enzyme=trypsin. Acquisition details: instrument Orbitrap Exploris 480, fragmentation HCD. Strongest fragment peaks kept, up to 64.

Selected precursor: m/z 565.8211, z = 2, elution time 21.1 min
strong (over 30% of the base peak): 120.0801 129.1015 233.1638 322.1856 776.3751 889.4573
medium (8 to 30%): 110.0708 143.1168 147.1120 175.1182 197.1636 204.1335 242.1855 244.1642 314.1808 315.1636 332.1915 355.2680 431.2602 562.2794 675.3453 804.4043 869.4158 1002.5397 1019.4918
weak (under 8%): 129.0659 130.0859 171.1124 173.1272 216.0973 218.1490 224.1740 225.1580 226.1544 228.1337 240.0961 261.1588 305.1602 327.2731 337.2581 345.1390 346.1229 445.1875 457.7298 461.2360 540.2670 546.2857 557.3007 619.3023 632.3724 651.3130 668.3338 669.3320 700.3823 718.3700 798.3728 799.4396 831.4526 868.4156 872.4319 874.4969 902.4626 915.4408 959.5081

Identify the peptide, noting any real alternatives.
KLITEDVQGK, 0.99

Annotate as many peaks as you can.
y1-H2O = 129.1015, y1-NH3 = 130.0859, y1 = 147.1120, y2 = 204.1335, b2-H2O = 224.1740, b2-NH3 = 225.1580, b2 = 242.1855, y3-H2O = 314.1808, y3-NH3 = 315.1636, a3 = 327.2731, y3 = 332.1915, b3-H2O = 337.2581, internal-TED = 346.1229, b3 = 355.2680, y4 = 431.2602, internal-TEDV = 445.1875, y5 = 546.2857, b6 = 700.3823, y7 = 776.3751, y8-NH3 = 872.4319, y8 = 889.4573, y9 = 1002.5397